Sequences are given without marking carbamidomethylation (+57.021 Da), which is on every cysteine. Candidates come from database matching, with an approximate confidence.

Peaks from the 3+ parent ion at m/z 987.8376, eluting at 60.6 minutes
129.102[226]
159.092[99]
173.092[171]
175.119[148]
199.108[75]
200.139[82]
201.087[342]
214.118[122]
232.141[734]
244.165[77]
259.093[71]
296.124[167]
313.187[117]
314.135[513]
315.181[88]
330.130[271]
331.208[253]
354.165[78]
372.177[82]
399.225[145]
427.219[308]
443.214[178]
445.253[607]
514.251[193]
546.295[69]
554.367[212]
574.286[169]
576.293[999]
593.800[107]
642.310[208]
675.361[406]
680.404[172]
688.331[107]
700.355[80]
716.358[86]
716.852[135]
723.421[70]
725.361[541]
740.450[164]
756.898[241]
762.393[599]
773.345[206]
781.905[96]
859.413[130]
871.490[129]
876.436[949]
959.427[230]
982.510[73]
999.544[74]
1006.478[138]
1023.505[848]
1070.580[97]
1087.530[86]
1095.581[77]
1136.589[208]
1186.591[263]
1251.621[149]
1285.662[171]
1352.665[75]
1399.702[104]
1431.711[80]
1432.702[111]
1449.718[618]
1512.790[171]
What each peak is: y1 +R (175.119) | y2 +G (232.141) | y3 +V (331.208) | y4 +N (445.253) | y5 +M (576.293) | y6 +V (675.361) | y7 +S (762.393) | y8 +N (876.436) | y9 +F (1023.505) | y10 +L (1136.589) | y11 +D (1251.621) | y12 +T (1352.665) | y13 +P (1449.718) | y13^2 (725.361) | y14^2 +L (781.905) | b2 +AE (201.087) | b3 +E (330.130) | b4 +L (443.214) | b5 +A (514.251) | b6 +Q (642.310) | b7 +M (773.345) | b8 +W (959.427) | b9 +K (1087.530) | b10 +V (1186.591) | b10^2 (593.800) | b11 +V (1285.662) | b12 +N (1399.702) | b12^2 (700.355) | b13 +L (1512.790) | b13^2 (756.898) | y8-NH3 (859.413) | y9-NH3 (1006.478) | y13-H2O (1431.711) | y13-NH3 (1432.702) | y13-H2O^2 (716.358) | y13-NH3^2 (716.852) | a2 (173.092) | int. PT (199.108) | int. VN (214.118) | int. EE (259.093) | int. PTD-H2O (296.124) | int. LAQ (313.187) | int. PTD (314.135) | int. WK (315.181) | int. EEL-H2O (354.165) | int. EEL (372.177) | int. LPTD (427.219) | int. PTDLF (574.286) | int. PTDLFN (688.331) | immonium W (159.092)
ID: AEELAQMWKVVNLPTDLFNSVMNVGR (secure)
PTMs: none
Bonds covered: 24 of 25

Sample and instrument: Taxon: Homo sapiens. Protein digestion was performed with trypsin. Ion dissociation was performed by HCD.